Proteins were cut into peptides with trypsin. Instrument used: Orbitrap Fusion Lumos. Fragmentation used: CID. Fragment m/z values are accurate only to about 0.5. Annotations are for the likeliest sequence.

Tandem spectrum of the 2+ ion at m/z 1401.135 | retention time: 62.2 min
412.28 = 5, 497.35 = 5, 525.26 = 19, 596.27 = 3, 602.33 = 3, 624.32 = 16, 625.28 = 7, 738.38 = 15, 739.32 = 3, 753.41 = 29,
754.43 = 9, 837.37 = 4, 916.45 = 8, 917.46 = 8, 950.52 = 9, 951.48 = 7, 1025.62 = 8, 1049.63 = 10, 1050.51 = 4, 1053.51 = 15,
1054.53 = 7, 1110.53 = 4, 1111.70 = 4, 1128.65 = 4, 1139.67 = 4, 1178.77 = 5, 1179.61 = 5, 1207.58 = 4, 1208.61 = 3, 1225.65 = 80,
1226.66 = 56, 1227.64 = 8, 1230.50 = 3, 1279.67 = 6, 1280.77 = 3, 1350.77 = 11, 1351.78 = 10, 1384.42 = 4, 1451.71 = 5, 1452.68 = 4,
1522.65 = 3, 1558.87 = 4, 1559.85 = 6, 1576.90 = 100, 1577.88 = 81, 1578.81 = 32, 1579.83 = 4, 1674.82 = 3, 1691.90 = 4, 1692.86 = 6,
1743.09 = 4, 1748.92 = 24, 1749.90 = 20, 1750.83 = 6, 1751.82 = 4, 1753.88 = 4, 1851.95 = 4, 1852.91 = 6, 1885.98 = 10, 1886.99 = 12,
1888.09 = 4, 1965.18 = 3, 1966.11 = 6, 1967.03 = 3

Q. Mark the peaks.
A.
738.38,y7
837.37,y8 +V
950.52,y9 +L
1049.63,y10 +V
1178.77,y11 +E
1279.67,y12 +T
1350.77,y13 +A
1576.90,y15 +PE
1691.90,y16 +D
1748.92,y17 +G
1885.98,y18 +H
412.28,b3 +[Gln->pyro-Glu]-QYH
525.26,b4 +L
624.32,b5 +V
753.41,b6 +E
916.45,b7 +Y
1053.51,b8 +H
1110.53,b9 +G
1225.65,b10 +D
1451.71,b12 +PE
1522.65,b13 +A
1851.95,b16 +TEV
1558.87,y15-H2O
1559.85,y15-NH3
1674.82,y16-NH3
1207.58,b10-H2O
497.35,a4
1025.62,a8
625.28,b5 13C
739.32,y7 13C
754.43,b6 13C
951.48,y9 13C
1050.51,y10 13C
1054.53,b8 13C
1111.70,b9 13C
1226.66,b10 13C
1280.77,y12 13C
1351.78,y13 13C
1452.68,b12 13C
1577.88,y15 13C
1749.90,y17 13C
1886.99,y18 13C

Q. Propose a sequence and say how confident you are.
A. [Gln->pyro-Glu]-QYHLVEYHGDPEATEVLVC[Carbamidomethyl]MGSGAR
Posterior probability: 0.99

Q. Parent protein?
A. Pyruvate-flavodoxin oxidoreductase (L860_08700, A0A9X5R0A4), residues 257 to 281 (not unique: other genes encoding it, 1).

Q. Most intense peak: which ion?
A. The ion y15 gives the peak at m/z 1576.90; it corresponds to the last 15 residues (PEATEVLVCMGSGAR), charge 1+.

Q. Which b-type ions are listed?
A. b3, b4, b5, b6, b7, b8, b9, b10, b12, b13 and b16.